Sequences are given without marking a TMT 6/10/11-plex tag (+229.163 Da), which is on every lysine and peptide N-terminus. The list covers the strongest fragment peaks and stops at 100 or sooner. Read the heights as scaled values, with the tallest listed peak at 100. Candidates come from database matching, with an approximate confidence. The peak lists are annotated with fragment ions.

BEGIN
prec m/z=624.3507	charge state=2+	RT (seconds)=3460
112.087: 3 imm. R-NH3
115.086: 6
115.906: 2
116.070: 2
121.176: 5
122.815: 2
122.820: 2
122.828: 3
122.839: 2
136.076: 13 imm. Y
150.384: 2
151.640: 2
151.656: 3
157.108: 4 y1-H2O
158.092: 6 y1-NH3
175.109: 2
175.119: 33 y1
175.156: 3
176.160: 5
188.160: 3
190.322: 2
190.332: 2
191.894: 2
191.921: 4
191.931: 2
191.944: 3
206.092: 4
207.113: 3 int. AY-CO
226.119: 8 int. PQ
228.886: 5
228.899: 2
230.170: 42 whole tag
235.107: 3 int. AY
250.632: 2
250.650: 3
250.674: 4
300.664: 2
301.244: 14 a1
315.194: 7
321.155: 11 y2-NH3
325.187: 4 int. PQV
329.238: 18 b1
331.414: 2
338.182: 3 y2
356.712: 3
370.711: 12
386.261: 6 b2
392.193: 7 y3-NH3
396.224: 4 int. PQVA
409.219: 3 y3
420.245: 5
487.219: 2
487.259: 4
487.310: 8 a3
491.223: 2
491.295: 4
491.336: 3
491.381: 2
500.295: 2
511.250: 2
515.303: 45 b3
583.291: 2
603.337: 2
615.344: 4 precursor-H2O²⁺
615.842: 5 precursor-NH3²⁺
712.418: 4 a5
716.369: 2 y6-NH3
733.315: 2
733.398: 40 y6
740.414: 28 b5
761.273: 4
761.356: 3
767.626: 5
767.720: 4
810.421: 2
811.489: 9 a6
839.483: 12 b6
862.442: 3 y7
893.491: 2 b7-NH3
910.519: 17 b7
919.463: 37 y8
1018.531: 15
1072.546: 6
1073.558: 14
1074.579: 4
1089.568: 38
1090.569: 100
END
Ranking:
1) VGEPQVAYR [99%]
Molecular formula: C53[13C]4H91N14[15N]O16 | Calculated monoisotopic mass: 1246.6873 Da | Error: -0.3 ppm | Matched intensity: 55% | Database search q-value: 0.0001 | Organism: Lacticaseibacillus rhamnosus | Measured neutral mass: 1246.687 Da | Stretches of unproven order: P4-Q5

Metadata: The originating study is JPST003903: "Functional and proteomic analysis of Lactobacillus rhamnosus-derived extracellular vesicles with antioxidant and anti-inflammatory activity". In terms of species, the sample is from Lacticaseibacillus rhamnosus. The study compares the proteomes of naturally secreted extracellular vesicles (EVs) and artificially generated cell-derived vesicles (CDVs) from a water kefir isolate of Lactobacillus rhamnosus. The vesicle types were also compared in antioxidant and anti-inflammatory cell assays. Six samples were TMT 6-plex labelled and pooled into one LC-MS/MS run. Conditions of this sample: strain: BS-Pro-8 (KCTC 15876BP); material: bacterial vesicles (extracellular vesicles and cell-derived vesicles, pooled); method: TMT 6-plex, nano-LC C18, Orbitrap Exploris 480; tmt channels: extracellular vesicles and cell-derived vesicles. Cleavage enzyme: trypsin. Fragmentation mode: HCD.